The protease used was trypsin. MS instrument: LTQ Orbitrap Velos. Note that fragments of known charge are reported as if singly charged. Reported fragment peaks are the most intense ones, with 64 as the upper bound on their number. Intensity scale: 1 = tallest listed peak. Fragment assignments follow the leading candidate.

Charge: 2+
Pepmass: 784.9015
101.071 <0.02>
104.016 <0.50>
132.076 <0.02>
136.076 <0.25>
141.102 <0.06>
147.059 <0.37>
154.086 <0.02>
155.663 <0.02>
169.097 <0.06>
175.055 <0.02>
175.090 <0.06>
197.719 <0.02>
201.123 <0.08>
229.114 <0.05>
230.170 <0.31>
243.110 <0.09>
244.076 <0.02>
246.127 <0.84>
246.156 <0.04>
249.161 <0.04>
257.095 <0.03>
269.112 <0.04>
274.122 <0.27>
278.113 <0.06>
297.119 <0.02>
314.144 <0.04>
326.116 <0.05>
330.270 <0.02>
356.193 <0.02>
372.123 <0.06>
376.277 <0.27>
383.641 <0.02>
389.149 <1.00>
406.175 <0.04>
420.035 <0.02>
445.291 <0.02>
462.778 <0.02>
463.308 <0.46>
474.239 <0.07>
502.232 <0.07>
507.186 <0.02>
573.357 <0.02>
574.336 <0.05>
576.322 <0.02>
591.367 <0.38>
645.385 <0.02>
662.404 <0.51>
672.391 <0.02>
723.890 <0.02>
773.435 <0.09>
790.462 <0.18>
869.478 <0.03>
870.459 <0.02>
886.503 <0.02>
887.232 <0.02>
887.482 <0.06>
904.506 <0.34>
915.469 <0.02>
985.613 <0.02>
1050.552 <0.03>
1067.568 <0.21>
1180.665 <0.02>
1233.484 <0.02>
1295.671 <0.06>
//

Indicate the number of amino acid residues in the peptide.
Length: 11 residues.

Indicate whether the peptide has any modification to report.
Affirmative: propionamide on C1 and a TMT 6/10/11-plex tag on K11.

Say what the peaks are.
101.071 (Q immonium) | 136.076 (Y immonium) | 147.059 (a1) | 230.170 (cleaved tag) | 243.110 (NQ internal) | 246.127 (a2) | 274.122 (b2) | 278.113 (YN internal) | 314.144 (NQA internal) | 376.277 (y1) | 389.149 (b3) | 406.175 (YNQ internal) | 463.308 (y2) | 474.239 (a4) | 502.232 (b4) | 573.357 (y3-H2O) | 574.336 (y3-NH3) | 591.367 (y3) | 662.404 (y4) | 773.435 (y5-NH3) | 790.462 (y5) | 886.503 (y6-H2O) | 887.482 (y6-NH3) | 904.506 (y6) | 1067.568 (y7) | 1295.671 (y9)

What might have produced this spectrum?
C(pam)VDLYNQAQSK(tmt)
How sure: confident, 99%